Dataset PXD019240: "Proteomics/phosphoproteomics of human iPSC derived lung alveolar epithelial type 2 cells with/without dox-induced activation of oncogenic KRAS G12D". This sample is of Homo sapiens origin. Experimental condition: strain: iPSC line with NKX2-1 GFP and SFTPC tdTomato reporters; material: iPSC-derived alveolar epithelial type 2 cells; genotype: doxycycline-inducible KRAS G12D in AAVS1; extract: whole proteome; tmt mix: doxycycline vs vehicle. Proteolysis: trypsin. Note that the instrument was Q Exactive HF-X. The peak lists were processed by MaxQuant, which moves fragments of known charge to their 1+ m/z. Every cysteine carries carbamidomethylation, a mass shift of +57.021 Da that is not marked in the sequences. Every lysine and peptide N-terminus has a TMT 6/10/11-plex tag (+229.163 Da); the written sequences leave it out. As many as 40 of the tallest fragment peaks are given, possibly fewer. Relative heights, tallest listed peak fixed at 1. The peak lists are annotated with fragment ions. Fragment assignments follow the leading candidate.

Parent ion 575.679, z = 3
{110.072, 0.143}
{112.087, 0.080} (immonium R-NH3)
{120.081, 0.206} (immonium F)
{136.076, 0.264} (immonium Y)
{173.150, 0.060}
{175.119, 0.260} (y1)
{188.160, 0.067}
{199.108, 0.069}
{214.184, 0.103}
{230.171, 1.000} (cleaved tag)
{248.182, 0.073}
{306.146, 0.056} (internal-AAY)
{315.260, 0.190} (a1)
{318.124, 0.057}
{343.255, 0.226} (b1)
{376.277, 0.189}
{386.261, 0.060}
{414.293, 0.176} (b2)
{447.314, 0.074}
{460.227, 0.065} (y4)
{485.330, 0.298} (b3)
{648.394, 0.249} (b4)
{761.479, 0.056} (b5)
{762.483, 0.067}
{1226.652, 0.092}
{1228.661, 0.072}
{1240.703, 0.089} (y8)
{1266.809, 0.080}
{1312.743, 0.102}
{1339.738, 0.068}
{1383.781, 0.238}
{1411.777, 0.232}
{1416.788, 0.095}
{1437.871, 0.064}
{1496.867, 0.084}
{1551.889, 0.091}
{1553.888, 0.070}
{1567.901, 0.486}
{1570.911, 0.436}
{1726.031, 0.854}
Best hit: IAAYLFKGNNR
Confidence: very strong, 99%
Other candidates: nothing close
Formula: C74[13C]8H131N19[15N]2O19 | Bond coverage: 7 of 10 | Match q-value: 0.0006 | Order not shown by the fragments: F6-K7, G8-N10